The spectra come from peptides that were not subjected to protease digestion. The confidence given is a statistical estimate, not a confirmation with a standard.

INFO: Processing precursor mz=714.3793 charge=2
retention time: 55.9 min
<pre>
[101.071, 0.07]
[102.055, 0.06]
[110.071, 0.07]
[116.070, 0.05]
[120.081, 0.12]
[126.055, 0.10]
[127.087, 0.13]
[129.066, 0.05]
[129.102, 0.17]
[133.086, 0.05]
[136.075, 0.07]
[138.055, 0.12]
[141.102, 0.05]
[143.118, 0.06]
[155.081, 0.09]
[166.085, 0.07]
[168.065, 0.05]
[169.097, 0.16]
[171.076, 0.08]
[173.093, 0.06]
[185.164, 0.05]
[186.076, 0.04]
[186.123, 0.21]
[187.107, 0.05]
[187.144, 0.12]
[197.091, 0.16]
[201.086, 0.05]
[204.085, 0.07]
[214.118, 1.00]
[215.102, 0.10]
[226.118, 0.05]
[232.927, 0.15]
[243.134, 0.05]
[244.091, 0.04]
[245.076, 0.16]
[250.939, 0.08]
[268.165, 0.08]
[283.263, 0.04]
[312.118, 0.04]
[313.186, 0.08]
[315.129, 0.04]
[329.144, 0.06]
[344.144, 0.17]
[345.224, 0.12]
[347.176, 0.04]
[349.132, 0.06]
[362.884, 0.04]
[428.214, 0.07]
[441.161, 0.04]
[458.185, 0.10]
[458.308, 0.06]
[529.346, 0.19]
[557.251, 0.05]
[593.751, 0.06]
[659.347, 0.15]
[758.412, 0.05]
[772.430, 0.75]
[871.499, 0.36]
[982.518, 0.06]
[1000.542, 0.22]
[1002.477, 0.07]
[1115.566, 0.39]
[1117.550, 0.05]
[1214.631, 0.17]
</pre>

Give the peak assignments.
345.224 y3 +GRL, 458.308 y4 +L, 529.346 y5 +A, 772.430 y8 +GGE, 871.499 y9 +V, 1000.542 y10 +E, 1115.566 y11 +D, 1214.631 y12 +V, 214.118 b2 +VN, 313.186 b3 +V, 428.214 b4 +D, 557.251 b5 +E, 197.091 b2-NH3, 186.123 a2, 173.093 int EA-CO, 187.107 int VD-CO, 201.086 int EA, 215.102 int VD, 244.091 int GGE, 245.076 int DE, 315.129 int GGEA, 329.144 int NVD, 344.144 int VDE, 458.185 int NVDE, 102.055 E immonium

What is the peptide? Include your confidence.
VNVDEVGGEALGRL - near certain, 99%

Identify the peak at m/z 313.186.
m/z 313.186: b3, the first 3 residues (VNV), charge 1+.

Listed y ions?
y3, y4, y5, y8, y9, y10, y11 and y12.